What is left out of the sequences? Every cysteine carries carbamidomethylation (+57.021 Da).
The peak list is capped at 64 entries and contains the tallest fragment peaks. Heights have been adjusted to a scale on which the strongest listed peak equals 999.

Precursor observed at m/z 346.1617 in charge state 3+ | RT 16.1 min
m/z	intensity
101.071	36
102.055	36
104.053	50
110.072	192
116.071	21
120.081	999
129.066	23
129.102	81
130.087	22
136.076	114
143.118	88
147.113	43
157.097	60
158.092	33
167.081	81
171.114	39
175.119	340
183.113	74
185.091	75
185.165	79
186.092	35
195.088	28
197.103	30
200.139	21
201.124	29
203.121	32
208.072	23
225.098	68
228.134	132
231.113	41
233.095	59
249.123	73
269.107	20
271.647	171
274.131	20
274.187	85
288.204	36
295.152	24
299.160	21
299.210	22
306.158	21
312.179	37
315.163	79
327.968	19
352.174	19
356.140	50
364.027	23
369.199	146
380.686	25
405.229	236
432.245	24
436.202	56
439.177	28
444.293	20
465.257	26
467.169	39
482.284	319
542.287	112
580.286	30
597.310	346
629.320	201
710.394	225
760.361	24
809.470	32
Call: FEMSHMVR (99%)
Calculated monoisotopic mass: 1035.4630 Da
Intensity explained: 52%
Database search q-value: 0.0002
Taxon: Vibrio cholerae
Stretches of unproven order: F1-E2
Peak annotations:
102.055	imm E
104.053	imm M
110.072	imm H
120.081	imm F
158.092	y1-NH3
175.119	y1
197.103	internal SH-CO
225.098	internal SH
249.123	a2
269.107	internal HM
271.647	y4²⁺
274.187	y2
306.158	y5-H2O²⁺
315.163	y5²⁺
356.140	internal MSH
380.686	y6²⁺
405.229	y3
436.202	y7-H2O²⁺
542.287	y4
629.320	y5
760.361	y6
Further peaks fit a co-eluting peptide: VGAVIDLGHR/3 at m/z 346.20, with b2 157.097, b3 228.134, y2 312.179, y3 369.199, y4 482.284, y5 597.310, y6 710.394

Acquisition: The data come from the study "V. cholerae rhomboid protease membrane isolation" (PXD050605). The biological source of the sample is Vibrio cholerae O1 biovar El Tor str. N16961. Recorded for this sample: strain: N16961; material: membrane fraction; fraction: gel band 10. Enzymatic digestion was performed using trypsin. The mass spectrometer used for acquisition was Orbitrap Fusion Lumos.